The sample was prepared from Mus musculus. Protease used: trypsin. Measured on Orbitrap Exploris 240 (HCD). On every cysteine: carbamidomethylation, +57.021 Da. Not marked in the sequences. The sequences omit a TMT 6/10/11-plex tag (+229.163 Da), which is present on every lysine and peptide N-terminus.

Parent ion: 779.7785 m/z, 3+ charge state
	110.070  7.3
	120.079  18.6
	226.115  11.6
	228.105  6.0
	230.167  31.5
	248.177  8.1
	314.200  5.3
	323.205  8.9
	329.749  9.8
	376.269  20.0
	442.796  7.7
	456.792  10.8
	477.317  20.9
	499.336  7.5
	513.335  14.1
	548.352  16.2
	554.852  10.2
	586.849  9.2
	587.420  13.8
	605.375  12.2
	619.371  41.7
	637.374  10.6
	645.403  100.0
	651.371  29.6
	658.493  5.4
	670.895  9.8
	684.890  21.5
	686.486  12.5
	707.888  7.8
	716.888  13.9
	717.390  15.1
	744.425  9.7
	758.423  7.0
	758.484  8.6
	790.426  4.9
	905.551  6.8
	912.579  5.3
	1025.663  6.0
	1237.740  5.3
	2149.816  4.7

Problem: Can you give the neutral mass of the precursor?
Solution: Take the m/z, subtract 1.00728, multiply what remains by 3, and you get 2336.314 Da.

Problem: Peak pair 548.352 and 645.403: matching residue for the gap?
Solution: Peak-to-peak difference 97.051; matches proline (P), residue mass 97.053.

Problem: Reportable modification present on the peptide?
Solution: Yes. Reportable: oxidation on M6.

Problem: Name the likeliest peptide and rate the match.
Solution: KVPELM(ox)EMFLPATK
Match confidence: 99%

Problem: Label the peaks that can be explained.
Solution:
120.079 → imm. F
230.167 → cleaved tag
314.200 → y4-H2O^2
323.205 → y4^2
376.269 → y1
456.792 → b4^2
477.317 → y2
513.335 → b5^2
548.352 → y3
586.849 → b6^2
587.420 → b1
645.403 → y4
651.371 → b7^2
658.493 → a2
686.486 → b2
707.888 → b8-H2O^2
716.888 → b8^2
717.390 → b8^2+i
758.484 → y5
790.426 → b9^2
905.551 → y6
912.579 → b4
1025.663 → b5
1237.740 → b7-CH4SO

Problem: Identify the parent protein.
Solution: AP-1 complex subunit gamma-1 (Ap1g1, P22892), residues 167 to 180.

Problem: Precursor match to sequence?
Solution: Calculation gives m/z 779.7892, hence an error of -13.7 ppm.